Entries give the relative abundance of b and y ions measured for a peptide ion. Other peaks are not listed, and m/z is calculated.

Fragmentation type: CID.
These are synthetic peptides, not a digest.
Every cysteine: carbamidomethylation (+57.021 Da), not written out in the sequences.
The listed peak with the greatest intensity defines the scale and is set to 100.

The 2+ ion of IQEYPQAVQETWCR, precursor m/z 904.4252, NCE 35
335.15 : 2 "y2"
371.19 : 13 "b3"
489.73 : 1 "y7 2+"
521.23 : 6 "y3"
525.25 : 1 "y8 2+"
534.26 : 12 "b4"
589.27 : 1 "y9 2+"
622.28 : 9 "y4"
631.31 : 1 "b5"
637.80 : 15 "y10 2+"
719.33 : 12 "y11 2+"
751.32 : 10 "y5"
759.37 : 3 "b6"
783.85 : 7 "y12 2+"
830.40 : 5 "b7"
847.88 : 4 "y13 2+"
879.38 : 31 "y6"
929.47 : 11 "b8"
978.45 : 14 "y7"
1049.48 : 11 "y8"
1057.53 : 5 "b9"
1177.54 : 4 "y9"
1186.57 : 6 "b10"
1274.59 : 100 "y10"
1287.62 : 4 "b11"
1437.66 : 12 "y11"
1473.70 : 2 "b12"
1566.70 : 11 "y12"
1633.73 : 2 "b13"
1694.76 : 1 "y13"

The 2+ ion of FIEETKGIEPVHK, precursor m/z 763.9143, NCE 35
261.16 : 8 "b2"
284.17 : 4 "y2"
374.70 : 3 "b6 2+"
390.20 : 11 "b3"
390.22 : 11 "y7 2+"
403.21 : 100 "b7 2+"
459.75 : 3 "b8 2+"
480.29 : 17 "y4"
519.24 : 7 "b4"
524.27 : 6 "b9 2+"
569.32 : 3 "y10 2+"
609.34 : 8 "y5"
620.29 : 13 "b5"
633.84 : 14 "y11 2+"
690.38 : 21 "y12 2+"
690.86 : 21 "b12 2+"
722.42 : 21 "y6"
748.39 : 22 "b6"
779.44 : 15 "y7"
805.41 : 1 "b7"
907.54 : 9 "y8"
918.49 : 7 "b8"
1008.58 : 8 "y9"
1047.54 : 7 "b9"
1137.63 : 3 "y10"
1243.66 : 10 "b11"
1266.67 : 5 "y11"
1379.75 : 4 "y12"
1380.72 : 6 "b12"

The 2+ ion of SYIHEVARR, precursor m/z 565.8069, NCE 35
175.12 : 49 "y1"
251.10 : 45 "b2"
251.13 : 45 "b4 2+"
251.17 : 45 "y4 2+"
315.65 : 3 "b5 2+"
315.69 : 3 "y5 2+"
331.22 : 6 "y2"
364.19 : 6 "b3"
365.18 : 1 "b6 2+"
384.22 : 70 "y6 2+"
400.70 : 2 "b7 2+"
402.26 : 16 "y3"
440.76 : 51 "y7 2+"
478.75 : 11 "b8 2+"
501.25 : 100 "b4"
501.33 : 100 "y4"
522.29 : 15 "y8 2+"
630.29 : 85 "b5"
630.37 : 85 "y5"
729.36 : 24 "b6"
767.43 : 20 "y6"
800.39 : 10 "b7"
880.51 : 2 "y7"
956.49 : 94 "b8"

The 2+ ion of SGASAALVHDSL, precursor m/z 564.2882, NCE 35
216.10 : 9 "b3"
219.13 : 4 "y2"
303.13 : 10 "b4"
334.16 : 8 "y3"
342.19 : 1 "y6 2+"
374.17 : 24 "b5"
397.71 : 1 "b9 2+"
413.23 : 1 "y8 2+"
445.20 : 25 "b6"
455.22 : 3 "b10 2+"
456.74 : 4 "y9 2+"
471.22 : 83 "y4"
492.26 : 11 "y10 2+"
498.74 : 100 "b11 2+"
520.77 : 1 "y11 2+"
558.29 : 6 "b7"
570.29 : 24 "y5"
657.36 : 42 "b8"
683.37 : 64 "y6"
754.41 : 94 "y7"
794.42 : 23 "b9"
825.45 : 36 "y8"
909.44 : 13 "b10"
912.48 : 34 "y9"
983.52 : 4 "y10"
996.47 : 33 "b11"
1040.54 : 1 "y11"

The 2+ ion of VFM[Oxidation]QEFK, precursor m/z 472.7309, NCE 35
147.11 : 2 "y1"
247.14 : 19 "b2"
276.14 : 3 "y4 2+"
294.18 : 19 "y2"
349.66 : 4 "y5 2+"
394.18 : 7 "b3"
423.20 : 32 "y6 2+"
423.22 : 32 "y3"
522.24 : 2 "b4"
551.28 : 20 "y4"
651.28 : 14 "b5"
698.32 : 100 "y5"
798.35 : 7 "b6"
845.39 : 24 "y6"

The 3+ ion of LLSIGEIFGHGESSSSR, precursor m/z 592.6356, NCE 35
218.61 : 1 "y4 2+"
227.18 : 5 "b2"
262.13 : 1 "y5 2+"
262.15 : 1 "y2"
314.21 : 1 "b3"
326.65 : 1 "y6 2+"
349.18 : 1 "y3"
355.16 : 1 "y7 2+"
423.69 : 1 "y8 2+"
427.29 : 1 "b4"
436.22 : 1 "y4"
452.20 : 2 "y9 2+"
484.31 : 1 "b5"
523.25 : 1 "y5"
525.73 : 3 "y10 2+"
562.81 : 1 "b11 2+"
582.28 : 3 "y11 2+"
613.36 : 1 "b6"
627.33 : 1 "b12 2+"
646.80 : 4 "y12 2+"
652.29 : 1 "y6"
675.31 : 28 "y13 2+"
709.31 : 1 "y7"
714.36 : 1 "b14 2+"
726.44 : 1 "b7"
731.85 : 8 "y14 2+"
775.37 : 100 "y15 2+"
831.91 : 3 "y16 2+"
846.37 : 1 "y8"
873.51 : 1 "b8"
903.39 : 1 "y9"
930.53 : 1 "b9"
1050.46 : 1 "y10"
1067.59 : 1 "b10"
1163.54 : 1 "y11"
1253.65 : 1 "b12"

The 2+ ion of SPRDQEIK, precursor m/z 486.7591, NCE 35
147.11 : 7 "y1"
185.09 : 1 "b2"
259.15 : 1 "y4 2+"
260.20 : 35 "y2"
292.64 : 1 "b5 2+"
316.67 : 1 "y5 2+"
341.19 : 3 "b3"
357.16 : 6 "b6 2+"
389.24 : 1 "y3"
394.72 : 6 "y6 2+"
413.71 : 4 "b7 2+"
443.24 : 5 "y7 2+"
456.22 : 42 "b4"
517.30 : 15 "y4"
584.28 : 5 "b5"
632.33 : 3 "y5"
713.32 : 100 "b6"
788.43 : 5 "y6"
826.41 : 38 "b7"
885.48 : 1 "y7"

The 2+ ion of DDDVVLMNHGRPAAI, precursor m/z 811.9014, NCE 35
231.06 : 1 "b2"
346.09 : 35 "b3"
361.21 : 2 "y7 2+"
371.23 : 25 "y4"
418.23 : 4 "y8 2+"
445.16 : 34 "b4"
483.75 : 6 "y9 2+"
520.23 : 1 "b9 2+"
527.33 : 18 "y5"
540.29 : 36 "y10 2+"
544.22 : 29 "b5"
584.35 : 75 "y6"
589.83 : 37 "y11 2+"
626.79 : 20 "b11 2+"
639.36 : 49 "y12 2+"
657.31 : 23 "b6"
675.32 : 9 "b12 2+"
696.87 : 67 "y13 2+"
710.84 : 46 "b13 2+"
721.41 : 61 "y7"
746.35 : 74 "b14 2+"
754.39 : 46 "y14 2+"
788.35 : 18 "b7"
835.45 : 88 "y8"
902.39 : 4 "b8"
966.49 : 92 "y9"
1039.45 : 32 "b9"
1079.58 : 100 "y10"
1096.47 : 12 "b10"
1178.65 : 35 "y11"
1252.57 : 67 "b11"
1277.71 : 1 "y12"
1491.70 : 1 "b14"

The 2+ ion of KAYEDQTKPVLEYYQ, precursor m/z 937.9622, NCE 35
310.14 : 5 "y2"
363.20 : 5 "b3"
418.69 : 1 "b7 2+"
473.20 : 6 "y3"
492.25 : 9 "b4"
520.28 : 2 "y8 2+"
580.80 : 3 "b10 2+"
602.25 : 19 "y4"
607.27 : 29 "b5"
637.34 : 6 "b11 2+"
692.34 : 5 "y11 2+"
701.86 : 22 "b12 2+"
715.33 : 6 "y5"
735.33 : 23 "b6"
756.86 : 1 "y12 2+"
783.40 : 46 "b13 2+"
814.40 : 9 "y6"
836.38 : 39 "b7"
838.40 : 5 "y13 2+"
864.93 : 100 "b14 2+"
911.45 : 54 "y7"
964.47 : 68 "b8"
1039.55 : 12 "y8"
1061.53 : 4 "b9"
1140.59 : 6 "y9"
1160.59 : 26 "b10"
1268.65 : 15 "y10"
1273.68 : 27 "b11"
1383.68 : 10 "y11"
1402.72 : 34 "b12"
1512.72 : 4 "y12"
1565.78 : 10 "b13"
1675.79 : 4 "y13"
1728.85 : 2 "b14"
1746.82 : 4 "y14"

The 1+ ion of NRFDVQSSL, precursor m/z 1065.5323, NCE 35
306.17 : 1 "y3"
418.22 : 6 "b3"
434.22 : 2 "y4"
533.25 : 100 "b4"
533.29 : 100 "y5"
632.32 : 20 "b5"
648.32 : 1 "y6"
760.37 : 12 "b6"
795.39 : 2 "y7"
847.41 : 11 "b7"
934.44 : 24 "b8"
951.49 : 8 "y8"

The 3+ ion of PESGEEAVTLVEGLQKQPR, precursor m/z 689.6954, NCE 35
200.62 : 1 "y3 2+"
227.10 : 5 "b2"
264.67 : 1 "y4 2+"
272.17 : 3 "y2"
314.13 : 2 "b3"
328.70 : 1 "y5 2+"
371.16 : 1 "b4"
385.24 : 1 "y6 2+"
400.23 : 5 "y3"
413.75 : 2 "y7 2+"
478.27 : 1 "y8 2+"
500.20 : 2 "b5"
528.33 : 5 "y4"
584.35 : 2 "y10 2+"
629.24 : 1 "b6"
634.87 : 5 "y11 2+"
656.38 : 3 "y5"
684.40 : 1 "y12 2+"
700.28 : 1 "b7"
719.92 : 4 "y13 2+"
769.47 : 2 "y6"
784.44 : 10 "y14 2+"
799.35 : 2 "b8"
826.49 : 6 "y7"
834.43 : 1 "b16 2+"
848.97 : 4 "y15 2+"
877.48 : 12 "y16 2+"
898.46 : 1 "b17 2+"
900.39 : 1 "b9"
920.99 : 100 "y17 2+"
946.98 : 1 "b18 2+"
955.53 : 5 "y8"
1013.48 : 1 "b10"
1054.60 : 2 "y9"
1112.55 : 1 "b11"
1167.68 : 1 "y10"
1241.59 : 1 "b12"
1268.73 : 1 "y11"
1298.61 : 1 "b13"
1367.80 : 1 "y12"
1411.70 : 1 "b14"
1438.84 : 1 "y13"
1539.75 : 1 "b15"

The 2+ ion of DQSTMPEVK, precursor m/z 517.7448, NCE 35
147.11 : 1 "y1"
244.09 : 10 "b2"
246.18 : 1 "y2"
302.16 : 1 "y5 2+"
331.12 : 1 "b3"
375.22 : 1 "y3"
396.20 : 2 "y7 2+"
432.17 : 7 "b4"
460.23 : 100 "y8 2+"
472.28 : 3 "y4"
563.21 : 1 "b5"
603.32 : 2 "y5"
660.27 : 5 "b6"
704.36 : 2 "y6"
789.31 : 3 "b7"
791.40 : 11 "y7"
888.38 : 6 "b8"
919.46 : 1 "y8"

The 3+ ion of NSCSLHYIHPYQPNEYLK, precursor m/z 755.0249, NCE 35
212.13 : 1 "y3 2+"
260.20 : 2 "y2"
350.15 : 1 "b6 2+"
362.11 : 7 "b3"
382.20 : 3 "y6 2+"
423.26 : 7 "y3"
431.68 : 13 "b7 2+"
446.23 : 1 "y7 2+"
449.14 : 3 "b4"
488.22 : 22 "b8 2+"
552.30 : 7 "y4"
556.75 : 26 "b9 2+"
562.23 : 7 "b5"
576.29 : 100 "y9 2+"
605.28 : 11 "b10 2+"
644.82 : 19 "y10 2+"
666.35 : 9 "y5"
686.81 : 20 "b11 2+"
699.29 : 14 "b6"
701.36 : 10 "y11 2+"
750.84 : 1 "b12 2+"
763.40 : 37 "y6"
782.89 : 20 "y12 2+"
799.36 : 5 "b13 2+"
851.42 : 65 "y13 2+"
856.39 : 8 "b14 2+"
862.35 : 21 "b7"
891.46 : 19 "y7"
907.96 : 32 "y14 2+"
920.91 : 31 "b15 2+"
951.48 : 58 "y15 2+"
975.44 : 25 "b8"
1002.44 : 28 "b16 2+"
1031.50 : 64 "y16 2+"
1054.52 : 10 "y8"
1058.98 : 35 "b17 2+"
1075.01 : 3 "y17 2+"
1112.49 : 57 "b9"
1151.57 : 51 "y9"
1209.55 : 1 "b10"
1288.63 : 5 "y10"
1372.61 : 1 "b11"
1401.72 : 1 "y11"
1500.67 : 1 "b12"
1564.78 : 1 "y12"
1701.84 : 1 "y13"

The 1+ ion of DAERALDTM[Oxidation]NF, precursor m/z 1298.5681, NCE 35
472.22 : 2 "b4"
528.21 : 1 "y4"
543.25 : 2 "b5"
656.34 : 12 "b6"
756.32 : 1 "y6"
771.36 : 100 "b7"
827.36 : 1 "y7"
872.41 : 3 "b8"
983.46 : 10 "y8"
1019.45 : 1 "b9"
1112.50 : 1 "y9"
1133.49 : 5 "b10"
1183.54 : 33 "y10"